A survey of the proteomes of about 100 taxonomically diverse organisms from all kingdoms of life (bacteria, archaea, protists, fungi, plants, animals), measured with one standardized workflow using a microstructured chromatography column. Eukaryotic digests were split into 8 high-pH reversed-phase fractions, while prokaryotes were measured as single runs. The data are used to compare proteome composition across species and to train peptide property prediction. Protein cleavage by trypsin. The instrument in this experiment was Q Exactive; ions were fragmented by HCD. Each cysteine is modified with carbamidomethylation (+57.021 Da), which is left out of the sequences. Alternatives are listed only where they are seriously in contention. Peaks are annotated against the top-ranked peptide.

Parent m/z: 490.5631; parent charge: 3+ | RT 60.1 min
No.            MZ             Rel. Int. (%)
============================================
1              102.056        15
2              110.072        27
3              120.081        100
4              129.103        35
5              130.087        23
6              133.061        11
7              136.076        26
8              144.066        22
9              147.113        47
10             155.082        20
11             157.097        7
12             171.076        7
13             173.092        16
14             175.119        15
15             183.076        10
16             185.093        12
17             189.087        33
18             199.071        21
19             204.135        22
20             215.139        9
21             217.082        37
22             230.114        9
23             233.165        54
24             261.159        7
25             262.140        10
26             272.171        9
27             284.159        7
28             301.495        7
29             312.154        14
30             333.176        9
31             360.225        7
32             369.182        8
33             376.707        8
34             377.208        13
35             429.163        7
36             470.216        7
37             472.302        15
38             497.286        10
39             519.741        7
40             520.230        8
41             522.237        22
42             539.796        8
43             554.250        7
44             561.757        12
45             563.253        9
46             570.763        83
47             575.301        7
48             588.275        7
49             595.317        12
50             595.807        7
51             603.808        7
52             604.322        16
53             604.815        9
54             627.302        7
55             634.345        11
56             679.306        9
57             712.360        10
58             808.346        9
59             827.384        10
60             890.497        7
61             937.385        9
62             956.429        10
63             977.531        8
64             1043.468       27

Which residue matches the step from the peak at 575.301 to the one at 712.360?
They sit 137.059 apart, and that matches histidine (H) (residue mass 137.059).

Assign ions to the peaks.
y1 +K 147.113
y2 +G 204.135
y3 +E 333.176
y5 +LE 575.301
y6 +H 712.360
y7 +D 827.384
y8 +E 956.429
y9 +S 1043.468
y9 2+ 522.237
y10 2+ +P 570.763
y11 2+ +L 627.302
b2 +DT 217.082
y1-H2O 129.103
y1-NH3 130.087
y10-H2O 2+ 561.757
b2-H2O 199.071
b3-H2O 312.154
a2 189.087
internal PSED 429.163
internal PSEDHL 679.306
E immonium 102.056
H immonium 110.072

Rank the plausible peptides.
DTLPSEDHLEEGK - high

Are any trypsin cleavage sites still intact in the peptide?
Missed cleavages: none.

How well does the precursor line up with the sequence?
Calc. m/z 490.5633, error -0.5 ppm.